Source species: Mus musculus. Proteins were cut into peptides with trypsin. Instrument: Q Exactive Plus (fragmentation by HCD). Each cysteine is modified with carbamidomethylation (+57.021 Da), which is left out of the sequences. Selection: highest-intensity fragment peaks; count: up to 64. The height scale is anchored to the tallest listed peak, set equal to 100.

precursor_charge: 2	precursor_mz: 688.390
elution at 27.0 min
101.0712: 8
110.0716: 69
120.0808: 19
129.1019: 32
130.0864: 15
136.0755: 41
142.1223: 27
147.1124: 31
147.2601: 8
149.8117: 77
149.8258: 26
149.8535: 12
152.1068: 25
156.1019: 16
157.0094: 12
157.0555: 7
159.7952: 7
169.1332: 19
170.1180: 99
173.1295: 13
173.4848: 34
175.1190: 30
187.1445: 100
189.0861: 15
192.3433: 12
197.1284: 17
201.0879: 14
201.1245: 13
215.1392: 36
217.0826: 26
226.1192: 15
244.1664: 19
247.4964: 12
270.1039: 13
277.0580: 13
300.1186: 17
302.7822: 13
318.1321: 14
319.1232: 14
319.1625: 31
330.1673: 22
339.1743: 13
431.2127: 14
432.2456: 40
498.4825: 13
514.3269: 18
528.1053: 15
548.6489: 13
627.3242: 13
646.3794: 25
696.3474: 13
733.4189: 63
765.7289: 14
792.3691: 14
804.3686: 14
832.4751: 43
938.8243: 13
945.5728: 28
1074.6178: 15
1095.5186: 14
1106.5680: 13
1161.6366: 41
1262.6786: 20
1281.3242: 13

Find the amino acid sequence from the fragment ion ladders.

The neutral mass of the precursor (m/z 688.390, 2+) is 1374.765 Da.

y-ion ladder, read starting at the C-terminus, from H2O plus a proton (19.018):
y1 147.1124: +128.0946 = K
y3 319.1625: +172.0501 = a gap that fits D + G (order open)
y4 432.2456: +113.0831 = L/I
y ion 646.3794: +214.1338 = a gap that fits L/I + T (order open)
y ion 733.4189: +87.0395 = S
y ion 832.4751: +99.0562 = V
y ion 945.5728: +113.0977 = L/I
y ion 1074.6178: +129.0450 = E
y ion 1161.6366: +87.0188 = S
y ion 1262.6786: +101.0420 = T
Spacing between the final y ion and MH+: 113.09 = L/I

b ions, from the N-terminus, starting at a proton (1.007):
b2 215.1392: +214.1319 = a gap that fits L/I + T (order open)
b4 431.2127: +216.0735 = a gap that fits D + T, or E + S (order open)

The steps fix LTSELVS(214.1338 Da)L(172.0501 Da)K, where a mass stands for residues that they leave open. L is written for L/I.

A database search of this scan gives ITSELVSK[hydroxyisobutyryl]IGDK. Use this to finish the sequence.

214.1338: K[hydroxyisobutyryl], 214.132 by calculation
172.0501: GD, 172.048 by calculation
Its calculated mass is 1374.761 Da, and the precursor gives 1374.765.

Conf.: probable, 90%
Fragment ions: {"y_1-H2O": 129.1019, "y_1-NH3": 130.0864, "y_1": 147.1124, "a_2": 187.1445, "b_2-H2O": 197.1284, "b_2": 215.1392, "int. TSE-H2O": 300.1186, "int. TSE": 318.1321, "y_3": 319.1625, "int. SEL": 330.1673, "b_4": 431.2127, "y_4": 432.2456, "int. LVSK[hydroxyisobutyryl]": 514.3269, "y_5": 646.3794, "y_6": 733.4189, "y_7": 832.4751, "y_8": 945.5728, "y_9": 1074.6178, "y_10": 1161.6366, "y_11": 1262.6786}